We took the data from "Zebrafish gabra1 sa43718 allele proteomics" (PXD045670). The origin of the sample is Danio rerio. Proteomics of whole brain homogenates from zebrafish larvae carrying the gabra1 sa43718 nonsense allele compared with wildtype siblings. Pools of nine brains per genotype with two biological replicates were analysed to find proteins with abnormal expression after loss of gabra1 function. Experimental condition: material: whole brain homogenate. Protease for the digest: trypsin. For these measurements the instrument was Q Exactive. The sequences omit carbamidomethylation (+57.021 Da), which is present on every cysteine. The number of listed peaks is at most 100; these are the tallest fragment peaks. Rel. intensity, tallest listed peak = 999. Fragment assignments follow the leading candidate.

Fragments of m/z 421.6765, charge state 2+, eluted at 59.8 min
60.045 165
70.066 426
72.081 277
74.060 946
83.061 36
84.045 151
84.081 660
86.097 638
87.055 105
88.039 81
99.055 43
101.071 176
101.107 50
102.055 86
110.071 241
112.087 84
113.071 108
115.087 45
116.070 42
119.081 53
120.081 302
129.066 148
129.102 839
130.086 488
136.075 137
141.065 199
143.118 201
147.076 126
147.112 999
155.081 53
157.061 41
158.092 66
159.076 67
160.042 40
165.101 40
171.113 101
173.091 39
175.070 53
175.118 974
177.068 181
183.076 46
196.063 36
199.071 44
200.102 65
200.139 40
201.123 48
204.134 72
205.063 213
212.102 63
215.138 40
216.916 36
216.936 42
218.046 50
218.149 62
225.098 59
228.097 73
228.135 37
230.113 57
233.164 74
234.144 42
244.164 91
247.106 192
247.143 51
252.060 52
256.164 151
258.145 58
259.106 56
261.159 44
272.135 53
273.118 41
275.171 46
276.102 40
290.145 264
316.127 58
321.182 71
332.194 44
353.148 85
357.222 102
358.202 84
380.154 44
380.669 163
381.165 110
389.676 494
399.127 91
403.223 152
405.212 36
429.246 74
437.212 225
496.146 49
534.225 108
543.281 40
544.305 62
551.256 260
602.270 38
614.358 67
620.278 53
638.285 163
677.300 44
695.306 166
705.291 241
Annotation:
| m/z | ion |
|---|---|
| 175.118 | y1 +R |
| 290.145 | y2 +D |
| 437.212 | y3 +F |
| 551.256 | y4 +N |
| 638.285 | y5 +S |
| 695.306 | y6 +G |
| 205.063 | b2 +M[+15.9949]G |
| 158.092 | y1-17 |
| 272.135 | y2-18 |
| 273.118 | y2-17 |
| 534.225 | y4-17 |
| 620.278 | y5-18 |
| 677.300 | y6-18 |
| 141.065 | b2-64 |
| 228.097 | b3-64 |
| 177.068 | a2 |
| 389.676 | prec-64^2+ |
| 60.045 | immonium S |
| 87.055 | immonium N |
| 88.039 | immonium D |
| 112.087 | immonium R-17 |
| 120.081 | immonium F |
Proposed peptide: M[+15.9949]GSNFDR [firm, 99%]
PTMs: oxidation on M1 | Molecular formula: C33H51N11O13S | Calculated mass: 841.3389 Da | Error: -0.5 ppm | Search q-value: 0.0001 | From protein: Heterogeneous nuclear ribonucleoprotein M (hnrnpm, F1R2E0) | Position in protein: 565-571 | Taxon: Danio rerio | Neutral mass: 841.338 Da